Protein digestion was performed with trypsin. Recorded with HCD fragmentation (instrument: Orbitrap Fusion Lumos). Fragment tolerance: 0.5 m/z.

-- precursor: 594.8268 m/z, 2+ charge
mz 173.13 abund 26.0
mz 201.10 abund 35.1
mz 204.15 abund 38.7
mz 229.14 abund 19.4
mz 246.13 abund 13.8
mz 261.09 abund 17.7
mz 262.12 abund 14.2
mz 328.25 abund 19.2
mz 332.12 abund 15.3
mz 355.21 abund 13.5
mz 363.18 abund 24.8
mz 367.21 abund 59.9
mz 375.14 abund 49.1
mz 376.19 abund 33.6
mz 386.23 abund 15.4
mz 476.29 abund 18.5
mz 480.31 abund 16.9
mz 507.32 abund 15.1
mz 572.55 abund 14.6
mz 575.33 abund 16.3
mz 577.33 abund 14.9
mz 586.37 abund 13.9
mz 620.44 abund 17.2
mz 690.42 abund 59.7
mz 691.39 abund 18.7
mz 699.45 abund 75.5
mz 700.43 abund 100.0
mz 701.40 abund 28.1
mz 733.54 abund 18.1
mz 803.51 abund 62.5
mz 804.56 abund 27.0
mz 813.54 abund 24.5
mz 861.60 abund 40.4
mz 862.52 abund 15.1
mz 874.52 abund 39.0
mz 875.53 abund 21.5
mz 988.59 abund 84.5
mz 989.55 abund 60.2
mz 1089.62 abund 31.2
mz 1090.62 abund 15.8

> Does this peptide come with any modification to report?
No.

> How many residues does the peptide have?
11 residues long.

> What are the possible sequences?
VTNAIDVLTDK (0.99)

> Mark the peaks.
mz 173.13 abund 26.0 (a2)
mz 201.10 abund 35.1 (b2)
mz 204.15 abund 38.7 (?)
mz 229.14 abund 19.4 (?)
mz 246.13 abund 13.8 (?)
mz 261.09 abund 17.7 (?)
mz 262.12 abund 14.2 (y2)
mz 328.25 abund 19.2 (?)
mz 332.12 abund 15.3 (?)
mz 355.21 abund 13.5 (?)
mz 363.18 abund 24.8 (y3)
mz 367.21 abund 59.9 (?)
mz 375.14 abund 49.1 (?)
mz 376.19 abund 33.6 (?)
mz 386.23 abund 15.4 (b4)
mz 476.29 abund 18.5 (y4)
mz 480.31 abund 16.9 (?)
mz 507.32 abund 15.1 (?)
mz 572.55 abund 14.6 (?)
mz 575.33 abund 16.3 (y5)
mz 577.33 abund 14.9 (?)
mz 586.37 abund 13.9 (?)
mz 620.44 abund 17.2 (?)
mz 690.42 abund 59.7 (y6)
mz 691.39 abund 18.7 (y6 isotope)
mz 699.45 abund 75.5 (?)
mz 700.43 abund 100.0 (?)
mz 701.40 abund 28.1 (?)
mz 733.54 abund 18.1 (?)
mz 803.51 abund 62.5 (y7)
mz 804.56 abund 27.0 (y7 isotope)
mz 813.54 abund 24.5 (?)
mz 861.60 abund 40.4 (?)
mz 862.52 abund 15.1 (?)
mz 874.52 abund 39.0 (y8)
mz 875.53 abund 21.5 (y8 isotope)
mz 988.59 abund 84.5 (y9)
mz 989.55 abund 60.2 (y9 isotope)
mz 1089.62 abund 31.2 (y10)
mz 1090.62 abund 15.8 (y10 isotope)

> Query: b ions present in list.
b2 and b4.

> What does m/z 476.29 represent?
The peak at m/z 476.29 is assigned to y4, which represents the last 4 residues (LTDK), charge 1+.